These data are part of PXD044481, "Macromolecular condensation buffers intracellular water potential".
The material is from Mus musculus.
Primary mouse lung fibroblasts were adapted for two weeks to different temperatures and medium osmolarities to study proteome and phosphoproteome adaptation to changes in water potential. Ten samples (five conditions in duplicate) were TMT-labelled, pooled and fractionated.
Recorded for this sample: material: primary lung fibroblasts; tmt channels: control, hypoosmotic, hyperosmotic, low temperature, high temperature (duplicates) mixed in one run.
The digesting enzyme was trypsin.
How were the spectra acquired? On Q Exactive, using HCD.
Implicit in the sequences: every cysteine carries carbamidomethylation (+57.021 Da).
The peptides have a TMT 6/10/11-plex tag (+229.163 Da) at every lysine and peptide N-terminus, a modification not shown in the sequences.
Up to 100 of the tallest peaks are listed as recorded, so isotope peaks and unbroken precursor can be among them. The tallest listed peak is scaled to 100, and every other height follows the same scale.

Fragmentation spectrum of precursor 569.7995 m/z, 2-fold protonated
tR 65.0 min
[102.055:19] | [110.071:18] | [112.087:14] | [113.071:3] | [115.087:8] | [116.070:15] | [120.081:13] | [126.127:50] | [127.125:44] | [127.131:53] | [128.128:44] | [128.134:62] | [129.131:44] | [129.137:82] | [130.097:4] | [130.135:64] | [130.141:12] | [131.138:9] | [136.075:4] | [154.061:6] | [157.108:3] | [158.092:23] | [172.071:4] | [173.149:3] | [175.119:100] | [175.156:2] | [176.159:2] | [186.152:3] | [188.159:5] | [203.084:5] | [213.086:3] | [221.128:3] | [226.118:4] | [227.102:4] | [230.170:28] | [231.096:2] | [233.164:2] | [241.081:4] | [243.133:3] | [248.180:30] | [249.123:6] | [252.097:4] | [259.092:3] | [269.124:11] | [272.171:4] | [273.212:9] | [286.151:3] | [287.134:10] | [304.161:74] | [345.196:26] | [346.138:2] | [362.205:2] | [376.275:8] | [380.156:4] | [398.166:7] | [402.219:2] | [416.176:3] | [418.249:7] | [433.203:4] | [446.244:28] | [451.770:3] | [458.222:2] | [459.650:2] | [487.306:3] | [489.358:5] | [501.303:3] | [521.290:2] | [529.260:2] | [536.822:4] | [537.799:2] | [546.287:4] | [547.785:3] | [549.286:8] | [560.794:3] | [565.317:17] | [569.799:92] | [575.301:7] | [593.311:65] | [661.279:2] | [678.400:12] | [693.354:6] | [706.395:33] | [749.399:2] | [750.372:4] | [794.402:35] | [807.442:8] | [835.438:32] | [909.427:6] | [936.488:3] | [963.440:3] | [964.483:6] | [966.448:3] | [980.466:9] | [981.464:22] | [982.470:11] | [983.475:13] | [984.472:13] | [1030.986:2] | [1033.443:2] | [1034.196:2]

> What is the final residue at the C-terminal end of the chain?
Arginine, R.

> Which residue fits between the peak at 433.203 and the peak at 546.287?
They sit 113.084 apart, and that matches leucine or isoleucine (L/I) (residue mass 113.084).

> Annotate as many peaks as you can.
y1: 175.119
y2: 304.161
y3: 433.203
y4: 546.287
y5: 693.354
y6: 794.402
b1: 345.196
b2: 446.244
b3: 593.311
b4: 706.395
b5: 835.438
b6: 964.483
y1-H2O: 157.108
y1-NH3: 158.092
y2-H2O: 286.151
y2-NH3: 287.134
y3-NH3: 416.176
y4-NH3: 529.260
b3-H2O: 575.301
a2: 418.249
a3: 565.317
a4: 678.400
a5: 807.442
a6: 936.488
precursor-H2O++: 560.794
precursor++: 569.799
internal TF-CO: 221.128
internal EE-CO: 231.096
internal EE-H2O: 241.081
internal IE: 243.133
internal TF: 249.123
internal EE: 259.092
internal TFI: 362.205
immonium E: 102.055
immonium R-NH3: 112.087
immonium F: 120.081
whole tag: 230.170
reporter ion: 126.127
reporter ion: 127.125
reporter ion: 127.131
reporter ion: 128.128
reporter ion: 128.134
reporter ion: 129.131
reporter ion: 129.137
reporter ion: 130.135
reporter ion: 130.141
reporter ion: 131.138

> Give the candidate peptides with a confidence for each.
DTFIEER, probability 99%

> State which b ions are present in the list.
b1, b2, b3, b4, b5 and b6.